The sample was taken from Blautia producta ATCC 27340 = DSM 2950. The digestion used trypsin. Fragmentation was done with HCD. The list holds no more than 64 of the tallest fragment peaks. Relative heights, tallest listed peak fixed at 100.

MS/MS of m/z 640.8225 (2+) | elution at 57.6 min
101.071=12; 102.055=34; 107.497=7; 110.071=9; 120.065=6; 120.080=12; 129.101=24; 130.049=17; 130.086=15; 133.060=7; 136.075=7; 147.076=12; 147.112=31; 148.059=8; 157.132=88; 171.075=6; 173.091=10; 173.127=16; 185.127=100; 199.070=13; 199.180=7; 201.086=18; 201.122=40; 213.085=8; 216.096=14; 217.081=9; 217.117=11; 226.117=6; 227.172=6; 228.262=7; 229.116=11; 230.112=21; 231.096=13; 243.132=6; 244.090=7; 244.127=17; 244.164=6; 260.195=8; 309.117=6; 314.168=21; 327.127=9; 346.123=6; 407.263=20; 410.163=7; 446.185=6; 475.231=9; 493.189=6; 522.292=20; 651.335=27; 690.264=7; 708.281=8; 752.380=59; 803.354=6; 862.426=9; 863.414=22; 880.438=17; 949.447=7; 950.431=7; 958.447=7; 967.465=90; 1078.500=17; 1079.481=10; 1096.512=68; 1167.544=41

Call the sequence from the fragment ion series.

With a charge of 2+, the precursor at m/z 640.8225 amounts to 1279.630 Da as a neutral molecule.

With water plus a proton (19.018) as the starting point, the y ladder from the C-terminus reads:
y1 147.112: +128.094 = K
y2 260.195: +113.083 = L/I
y3 407.263: +147.068 = F
y4 522.292: +115.029 = D
y5 651.335: +129.043 = E
y6 752.380: +101.045 = T
y7 880.438: +128.058 = Q
y8 967.465: +87.027 = S
y9 1096.512: +129.047 = E
y10 1167.544: +71.032 = A
From: last y ion; to: whole peptide (MH+); difference: 113.09 = L/I

Reading from the N-terminal end, the b series starts at a proton (1.007):
b2 185.127: +184.120 = a gap (could be A + L/I, in either order)
b3 314.168: +129.041 = E

LAESQTEDFIK matches; calculated mass 1279.630 Da. The ladders do not distinguish L from I.

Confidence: confident
Peak labels: 101.071 -> Imm-Q | 102.055 -> Imm-E | 120.080 -> Imm-F | 129.101 -> y1-H2O | 130.086 -> y1-NH3 | 147.112 -> y1 | 157.132 -> a2 | 173.091 -> int AE-CO | 185.127 -> b2 | 199.070 -> int ES-H2O | 201.086 -> int AE | 213.085 -> int TE-H2O | 216.096 -> int SQ | 217.081 -> int ES | 230.112 -> int QT | 231.096 -> int TE | 260.195 -> y2 | 314.168 -> b3 | 346.123 -> int TED | 407.263 -> y3 | 446.185 -> int ESQT | 475.231 -> y8-H2O++ | 493.189 -> int TEDF | 522.292 -> y4 | 651.335 -> y5 | 752.380 -> y6 | 862.426 -> y7-H2O | 863.414 -> y7-NH3 | 880.438 -> y7 | 949.447 -> y8-H2O | 950.431 -> y8-NH3 | 967.465 -> y8 | 1078.500 -> y9-H2O | 1079.481 -> y9-NH3 | 1096.512 -> y9 | 1167.544 -> y10